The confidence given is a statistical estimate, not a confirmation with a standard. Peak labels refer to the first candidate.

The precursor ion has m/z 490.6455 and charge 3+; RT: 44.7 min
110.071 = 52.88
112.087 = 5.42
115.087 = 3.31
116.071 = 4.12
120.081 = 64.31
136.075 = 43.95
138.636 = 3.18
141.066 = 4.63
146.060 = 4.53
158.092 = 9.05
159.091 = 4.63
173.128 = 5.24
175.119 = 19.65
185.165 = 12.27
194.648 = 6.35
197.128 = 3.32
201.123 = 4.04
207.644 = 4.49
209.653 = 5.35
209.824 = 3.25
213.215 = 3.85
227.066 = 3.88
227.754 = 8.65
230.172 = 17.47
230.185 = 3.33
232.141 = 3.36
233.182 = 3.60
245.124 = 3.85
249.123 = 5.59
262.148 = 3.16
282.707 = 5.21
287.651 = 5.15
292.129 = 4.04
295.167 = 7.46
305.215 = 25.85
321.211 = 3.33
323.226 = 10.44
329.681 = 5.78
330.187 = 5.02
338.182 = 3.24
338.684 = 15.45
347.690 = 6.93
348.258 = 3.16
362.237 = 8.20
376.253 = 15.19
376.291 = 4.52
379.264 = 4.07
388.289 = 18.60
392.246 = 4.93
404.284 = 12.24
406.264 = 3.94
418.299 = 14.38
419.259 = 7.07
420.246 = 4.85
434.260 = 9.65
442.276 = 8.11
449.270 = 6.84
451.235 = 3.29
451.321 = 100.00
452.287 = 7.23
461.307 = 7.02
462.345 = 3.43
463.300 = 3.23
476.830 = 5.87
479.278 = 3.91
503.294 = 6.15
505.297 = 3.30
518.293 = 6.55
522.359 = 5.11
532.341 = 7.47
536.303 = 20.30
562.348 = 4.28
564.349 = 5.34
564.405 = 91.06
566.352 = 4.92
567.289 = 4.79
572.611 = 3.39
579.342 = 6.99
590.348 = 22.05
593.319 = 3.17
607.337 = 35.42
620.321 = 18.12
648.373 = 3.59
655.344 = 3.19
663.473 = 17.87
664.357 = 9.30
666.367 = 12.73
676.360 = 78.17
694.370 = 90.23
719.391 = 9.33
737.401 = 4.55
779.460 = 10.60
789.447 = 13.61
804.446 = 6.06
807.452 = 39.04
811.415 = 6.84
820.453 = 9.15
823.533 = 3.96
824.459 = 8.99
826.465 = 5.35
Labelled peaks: 451.32 (y1), 564.41 (y2), 282.71 (y2^2), 663.47 (y3), 362.24 (b1), 449.27 (b2), 536.30 (b3), 607.34 (b4), 694.37 (b5), 807.45 (b6), 518.29 (b3-H2O), 676.36 (b5-H2O), 789.45 (b6-H2O), 579.34 (a4), 779.46 (a6), 173.13 (int. SL-CO), 201.12 (int. SL), 305.22 (tag ion)
Peptide: [+304.2071]-GSSASLVLK[+304.2071]
Chance of being right: 99%
Formula: C53[13C]14H118N12[15N]4O19 | Calculated monoisotopic mass: 1468.9110 Da | Error: +2.5 ppm | Matched intensity: 45% | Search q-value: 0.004 | Source protein: Solute carrier family 25 member 3 (SLC25A3, Q00325) | Residues: 296-304 | Taxon: Homo sapiens | Observed mass: 1468.915 Da

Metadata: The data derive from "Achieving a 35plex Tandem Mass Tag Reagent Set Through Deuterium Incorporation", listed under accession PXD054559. The sample derives from Homo sapiens. The sample: material: cells. Protease used: trypsin. The fragments were produced by HCD.